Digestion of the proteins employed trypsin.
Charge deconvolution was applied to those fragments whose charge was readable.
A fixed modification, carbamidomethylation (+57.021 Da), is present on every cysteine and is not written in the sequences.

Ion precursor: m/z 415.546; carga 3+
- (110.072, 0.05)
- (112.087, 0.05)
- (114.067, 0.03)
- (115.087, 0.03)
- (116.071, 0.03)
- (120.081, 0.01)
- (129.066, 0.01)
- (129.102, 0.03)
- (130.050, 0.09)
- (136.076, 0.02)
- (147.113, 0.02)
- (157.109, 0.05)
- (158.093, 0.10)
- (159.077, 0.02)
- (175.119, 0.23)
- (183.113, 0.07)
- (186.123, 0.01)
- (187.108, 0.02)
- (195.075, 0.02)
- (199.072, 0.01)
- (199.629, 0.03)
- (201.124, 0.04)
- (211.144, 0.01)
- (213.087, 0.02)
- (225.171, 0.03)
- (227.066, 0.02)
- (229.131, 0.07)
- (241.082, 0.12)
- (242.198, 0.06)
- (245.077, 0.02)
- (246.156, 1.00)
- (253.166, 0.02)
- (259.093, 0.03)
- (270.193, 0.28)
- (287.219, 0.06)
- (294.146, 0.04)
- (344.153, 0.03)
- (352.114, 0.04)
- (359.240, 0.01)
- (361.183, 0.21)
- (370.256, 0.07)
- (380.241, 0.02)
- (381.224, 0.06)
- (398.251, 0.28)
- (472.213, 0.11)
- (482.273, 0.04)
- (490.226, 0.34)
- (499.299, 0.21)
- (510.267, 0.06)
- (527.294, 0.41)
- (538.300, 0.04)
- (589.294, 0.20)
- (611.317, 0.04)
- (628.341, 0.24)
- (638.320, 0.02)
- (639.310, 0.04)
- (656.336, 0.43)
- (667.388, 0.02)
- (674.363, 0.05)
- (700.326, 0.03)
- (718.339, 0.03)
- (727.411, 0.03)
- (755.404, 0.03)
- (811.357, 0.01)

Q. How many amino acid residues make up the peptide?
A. Length: 10 residues.

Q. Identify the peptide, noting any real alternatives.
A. RLQEEVEDAR
Estimated confidence: very high

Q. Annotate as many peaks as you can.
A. 175.119 y1; 246.156 y2; 361.183 y3; 490.226 y4; 589.294 y5; 718.339 y6; 270.193 b2; 398.251 b3; 199.629 b3++; 527.294 b4; 656.336 b5; 755.404 b6; 157.109 y1-H2O; 158.093 y1-NH3; 229.131 y2-NH3; 344.153 y3-NH3; 472.213 y4-H2O; 700.326 y6-H2O; 253.166 b2-NH3; 380.241 b3-H2O; 381.224 b3-NH3; 510.267 b4-NH3; 638.320 b5-H2O; 639.310 b5-NH3; 242.198 a2; 370.256 a3; 499.299 a4; 628.341 a5; 727.411 a6; 227.066 ED-H2O internal; 241.082 EE-H2O internal; 245.077 ED internal; 259.093 EE internal; 112.087 Imm-R-NH3

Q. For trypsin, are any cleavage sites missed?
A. Total missed: 1 (after R1).